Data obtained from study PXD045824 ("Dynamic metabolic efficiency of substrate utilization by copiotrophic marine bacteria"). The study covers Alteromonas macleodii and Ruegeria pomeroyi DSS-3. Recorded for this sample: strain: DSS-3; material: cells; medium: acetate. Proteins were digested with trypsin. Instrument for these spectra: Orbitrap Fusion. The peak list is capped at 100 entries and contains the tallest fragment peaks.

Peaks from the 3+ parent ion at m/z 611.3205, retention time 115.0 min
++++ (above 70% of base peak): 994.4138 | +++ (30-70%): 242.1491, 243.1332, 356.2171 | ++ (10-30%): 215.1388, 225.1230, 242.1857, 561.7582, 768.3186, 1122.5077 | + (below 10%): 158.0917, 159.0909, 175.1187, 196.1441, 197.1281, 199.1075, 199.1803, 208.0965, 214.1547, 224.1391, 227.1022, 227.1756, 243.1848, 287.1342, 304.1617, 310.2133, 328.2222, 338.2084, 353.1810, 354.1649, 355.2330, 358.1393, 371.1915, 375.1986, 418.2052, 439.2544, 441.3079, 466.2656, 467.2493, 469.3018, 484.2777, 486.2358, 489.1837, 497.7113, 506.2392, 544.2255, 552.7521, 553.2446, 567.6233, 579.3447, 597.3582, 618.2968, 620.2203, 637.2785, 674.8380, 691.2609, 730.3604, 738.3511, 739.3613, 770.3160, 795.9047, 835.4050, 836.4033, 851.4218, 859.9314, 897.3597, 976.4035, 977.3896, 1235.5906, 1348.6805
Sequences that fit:
* LQLELLKPEMMMAER	very high
Mods: none | Formula: C79H138N20O23S3 | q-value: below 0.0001 | From protein: AMP nucleosidase (SPO3342, Q5LN70) | Location: 64-78 | Taxon: Ruegeria pomeroyi | Neutral mass: 1830.940 Da | Order not shown by the fragments: none
What each peak is:
| m/z | ion |
|---|---|
| 994.4138 | y8 |
| 243.1332 | LE internal |
| 242.1491 | b2 |
| 356.2171 | LEL internal |
| 225.1230 | b2-NH3 |
| 1122.5077 | y9 |
| 242.1857 | LK internal |
| 215.1388 | LE-CO internal |
| 561.7582 | y9^2+ |
| 768.3186 | y6 |
| 175.1187 | y1 |
| 497.7113 | y8^2+ |
| 795.9047 | y13^2+ |
| 506.2392 | y4 |
| 637.2785 | y5 |
| 739.3613 | y12^2+ |
| 897.3597 | y7 |
| 227.1022 | PE internal |
| 1235.5906 | y10 |
| 851.4218 | y14-NH3^2+ |
| 214.1547 | a2 |
| 467.2493 | b4-NH3 |
| 375.1986 | y3 |
| 355.2330 | b3 |
| 199.1803 | LL-CO internal |
| 469.3018 | LELL internal |
| 371.1915 | QLE internal |
| 199.1075 | PE-CO internal |
| 1348.6805 | y11 |
| 674.8380 | y11^2+ |
| 730.3604 | y12-H2O^2+ |
| 227.1756 | LL internal |
| 484.2777 | b4 |
| 466.2656 | b4-H2O |
| 977.3896 | y8-NH3 |
| 338.2084 | b3-NH3 |
| 553.2446 | y9-NH3^2+ |
| 489.1837 | PEMM internal |
| 353.1810 | QLE-H2O internal |
| 618.2968 | y10^2+ |
| 597.3582 | b5 |
| 224.1391 | b2-H2O |
| 976.4035 | y8-H2O |
| 486.2358 | KPEM internal |
| 859.9314 | y14^2+ |
| 304.1617 | y2 |
| 579.3447 | b5-H2O |
| 552.7521 | y9-H2O^2+ |
| 691.2609 | PEMMMA internal |
| 287.1342 | y2-NH3 |
| 620.2203 | PEMMM internal |
| 158.0917 | y1-NH3 |